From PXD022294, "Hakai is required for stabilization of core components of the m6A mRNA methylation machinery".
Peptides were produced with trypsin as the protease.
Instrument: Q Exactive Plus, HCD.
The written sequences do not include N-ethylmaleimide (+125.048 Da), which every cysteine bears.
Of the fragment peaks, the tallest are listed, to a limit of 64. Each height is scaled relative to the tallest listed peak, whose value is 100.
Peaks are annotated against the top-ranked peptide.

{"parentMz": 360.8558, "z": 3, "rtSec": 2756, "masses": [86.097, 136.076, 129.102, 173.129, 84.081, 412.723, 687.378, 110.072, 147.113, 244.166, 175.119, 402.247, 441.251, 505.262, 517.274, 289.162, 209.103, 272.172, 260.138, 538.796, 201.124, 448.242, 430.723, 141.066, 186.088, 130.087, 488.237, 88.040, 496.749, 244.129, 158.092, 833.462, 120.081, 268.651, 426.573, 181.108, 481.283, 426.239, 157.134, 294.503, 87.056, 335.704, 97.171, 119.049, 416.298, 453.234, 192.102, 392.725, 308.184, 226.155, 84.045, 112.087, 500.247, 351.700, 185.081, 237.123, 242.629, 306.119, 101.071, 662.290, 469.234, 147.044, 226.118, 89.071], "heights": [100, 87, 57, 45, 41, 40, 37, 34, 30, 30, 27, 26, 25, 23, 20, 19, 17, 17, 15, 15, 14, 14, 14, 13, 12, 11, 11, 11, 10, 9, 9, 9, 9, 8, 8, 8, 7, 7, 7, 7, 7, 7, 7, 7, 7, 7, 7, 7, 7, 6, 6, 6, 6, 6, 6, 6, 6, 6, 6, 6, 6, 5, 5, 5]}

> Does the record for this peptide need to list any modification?
Modifications to report: none.

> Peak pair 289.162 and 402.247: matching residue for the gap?
The gap equals 113.085 and corresponds to leucine or isoleucine (L/I), which has a residue mass of 113.084.

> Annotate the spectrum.
m/z 86.097: immonium L/I
m/z 87.056: immonium N
m/z 88.040: immonium D
m/z 110.072: immonium H
m/z 112.087: immonium R-NH3
m/z 158.092: a2
m/z 175.119: y1
m/z 186.088: b2
m/z 289.162: y2
m/z 402.247: y3
m/z 412.723: y7++
m/z 448.242: y8++
m/z 496.749: y9-NH3++
m/z 500.247: y4-NH3
m/z 505.262: y9++
m/z 517.274: y4
m/z 662.290: b7-NH3
m/z 687.378: y6

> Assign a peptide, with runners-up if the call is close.
1) ANAHGIDLNR - confident, 99%

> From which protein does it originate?
Carboxypeptidase D (svr, P42787), residues 579 to 588.